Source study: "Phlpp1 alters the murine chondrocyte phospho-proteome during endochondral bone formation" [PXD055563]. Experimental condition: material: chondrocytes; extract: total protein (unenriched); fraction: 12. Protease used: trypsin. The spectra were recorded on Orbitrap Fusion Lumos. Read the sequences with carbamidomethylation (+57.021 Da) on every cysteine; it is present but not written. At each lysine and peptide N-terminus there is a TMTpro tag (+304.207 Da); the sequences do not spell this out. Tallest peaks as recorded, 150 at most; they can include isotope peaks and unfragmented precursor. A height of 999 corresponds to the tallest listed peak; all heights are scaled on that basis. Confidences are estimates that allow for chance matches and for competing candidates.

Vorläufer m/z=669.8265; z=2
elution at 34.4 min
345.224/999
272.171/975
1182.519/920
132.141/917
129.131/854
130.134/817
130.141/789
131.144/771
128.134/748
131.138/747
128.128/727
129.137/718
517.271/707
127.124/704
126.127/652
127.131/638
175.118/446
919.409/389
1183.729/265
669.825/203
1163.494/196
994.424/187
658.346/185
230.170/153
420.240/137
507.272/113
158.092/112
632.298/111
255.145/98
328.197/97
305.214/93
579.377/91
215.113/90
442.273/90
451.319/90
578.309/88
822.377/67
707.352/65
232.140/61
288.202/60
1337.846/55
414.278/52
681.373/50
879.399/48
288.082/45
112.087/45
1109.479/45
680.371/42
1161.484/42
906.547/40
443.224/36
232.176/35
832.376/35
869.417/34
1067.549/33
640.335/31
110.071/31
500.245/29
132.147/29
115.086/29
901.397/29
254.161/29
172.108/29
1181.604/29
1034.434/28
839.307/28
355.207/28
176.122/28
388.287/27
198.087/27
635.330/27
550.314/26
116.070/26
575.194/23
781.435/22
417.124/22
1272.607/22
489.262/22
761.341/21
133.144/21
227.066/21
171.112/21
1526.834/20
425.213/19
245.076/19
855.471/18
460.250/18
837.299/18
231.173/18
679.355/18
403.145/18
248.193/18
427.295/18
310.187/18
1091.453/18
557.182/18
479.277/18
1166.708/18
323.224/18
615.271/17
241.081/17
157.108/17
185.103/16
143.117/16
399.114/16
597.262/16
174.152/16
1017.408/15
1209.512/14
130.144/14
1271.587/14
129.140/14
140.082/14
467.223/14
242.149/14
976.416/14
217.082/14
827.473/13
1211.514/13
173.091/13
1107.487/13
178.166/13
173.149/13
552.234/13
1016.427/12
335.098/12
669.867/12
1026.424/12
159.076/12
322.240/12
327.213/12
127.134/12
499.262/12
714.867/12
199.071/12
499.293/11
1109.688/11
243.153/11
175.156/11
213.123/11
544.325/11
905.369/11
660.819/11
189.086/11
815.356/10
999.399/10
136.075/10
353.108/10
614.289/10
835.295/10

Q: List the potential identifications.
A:
#1 DSAEDGDLGR (confidence 99%)

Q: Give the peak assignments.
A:
112.09: imm. R-NH3
126.13: tag reporter
127.12: tag reporter
127.13: tag reporter
127.13: tag reporter
128.13: tag reporter
128.13: tag reporter
129.13: tag reporter
129.14: tag reporter
129.14: tag reporter
130.13: tag reporter
130.14: tag reporter
130.14: tag reporter
131.14: tag reporter
131.14: tag reporter
132.14: tag reporter
132.15: tag reporter
133.14: tag reporter
143.12: internal LG-CO
157.11: y1-H2O
158.09: y1-NH3
159.08: internal SA
171.11: internal LG
175.12: y1
176.12: y1 iso1
215.11: y2-NH3
217.08: internal ED-CO
227.07: internal ED-H2O
232.14: y2
245.08: internal ED
288.08: internal DGD
305.21: intact tag
327.21: y3-H2O
328.20: y3-NH3
345.22: y3
403.15: internal SAED
417.12: internal EDGD
420.24: b1
443.22: y4-NH3
460.25: y4
479.28: a2
489.26: b2-H2O
499.26: y5-H2O
500.25: y5-NH3
507.27: b2
517.27: y5
550.31: a3
578.31: b3
614.29: y6-H2O
615.27: y6-NH3
632.30: y6
660.82: parent-H2O++
669.83: parent++
679.36: a4
707.35: b4
761.34: y7
815.36: y8-NH3
822.38: b5
832.38: y8
879.40: b6
901.40: y9-H2O
919.41: y9
976.42: b7-H2O
994.42: b7